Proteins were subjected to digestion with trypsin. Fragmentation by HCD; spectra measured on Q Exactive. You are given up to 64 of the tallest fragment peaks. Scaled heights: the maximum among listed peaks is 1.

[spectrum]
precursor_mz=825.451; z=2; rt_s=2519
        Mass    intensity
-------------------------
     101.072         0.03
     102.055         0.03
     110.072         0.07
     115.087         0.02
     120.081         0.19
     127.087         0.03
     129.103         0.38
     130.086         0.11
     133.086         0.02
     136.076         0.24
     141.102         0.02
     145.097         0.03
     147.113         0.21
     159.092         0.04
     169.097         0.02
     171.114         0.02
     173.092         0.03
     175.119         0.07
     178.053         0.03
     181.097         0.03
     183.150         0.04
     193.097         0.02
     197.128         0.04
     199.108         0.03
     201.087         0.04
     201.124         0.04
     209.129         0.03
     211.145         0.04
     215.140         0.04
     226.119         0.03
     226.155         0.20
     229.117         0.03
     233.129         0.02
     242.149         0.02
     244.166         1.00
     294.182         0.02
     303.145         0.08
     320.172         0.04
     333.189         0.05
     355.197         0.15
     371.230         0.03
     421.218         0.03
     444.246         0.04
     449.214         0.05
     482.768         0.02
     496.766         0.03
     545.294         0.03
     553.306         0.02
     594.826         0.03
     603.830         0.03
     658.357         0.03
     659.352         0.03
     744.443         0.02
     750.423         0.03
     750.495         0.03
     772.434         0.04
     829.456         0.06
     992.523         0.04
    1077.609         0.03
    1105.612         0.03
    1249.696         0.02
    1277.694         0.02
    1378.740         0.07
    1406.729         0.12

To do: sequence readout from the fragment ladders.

A neutral mass of 1648.887 Da follows from the precursor at m/z 825.451 with charge 2+.

For the y series, read from the C-terminus and start from water plus a proton (19.018):
y1 147.113: +128.095 = K
y2 244.166: +97.053 = P
y4 444.246: +200.080 = tentatively A + E, order unknown
y5 545.294: +101.048 = T
Delta mass, final y ion to intact peptide (MH+): 1104.60 = an unresolved gap

Start at 1.007 (a proton) and follow the b series from the N-terminus:
b2 320.172: +319.165 = tentatively R + Y, order unknown
b3 449.214: +129.042 = E
b5 659.352: +210.138 = tentatively L/I + P, order unknown
b6 772.434: +113.082 = L/I
b7 829.456: +57.022 = G
b8 992.523: +163.067 = Y
b9 1105.612: +113.089 = L/I
b11 1277.694: +172.082 = tentatively A + T, order unknown
b12 1406.729: +129.035 = E
MH+ less water exceeds the last b ion by 225.16, corresponding to tentatively K + P, order unknown

b 1277.694 plus y 444.246 differs from the neutral mass plus two protons by 71.04 = A

Sequence with mass gaps: [gap 319.165]E[gap 210.138]LGYLTAEPK. Read L as L or I.

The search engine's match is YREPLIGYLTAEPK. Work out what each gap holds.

Gap 319.165 -> YR (319.164)
Gap 210.138 -> PL (210.137)
The whole peptide comes to 1648.882 Da, against 1648.887 measured.

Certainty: 99%
Fragment assignments:
102.06,immonium E
129.10,y1-H2O
130.09,y1-NH3
136.08,immonium Y
145.10,int. TA-CO
147.11,y1
171.11,int. IG
173.09,int. TA
183.15,int. PL-CO
197.13,int. LT-H2O
201.09,int. AE
211.15,int. PL
215.14,int. LT
226.16,y2-H2O
244.17,y2
303.15,b2-NH3
320.17,b2
355.20,y3-H2O
421.22,a3
444.25,y4
449.21,b3
496.77,b8^2
545.29,y5
553.31,b9^2
594.83,b10-H2O^2
603.83,b10^2
659.35,b5
744.44,a6
772.43,b6
829.46,b7
992.52,b8
1077.61,a9
1105.61,b9
1249.70,a11
1277.69,b11
1378.74,a12
1406.73,b12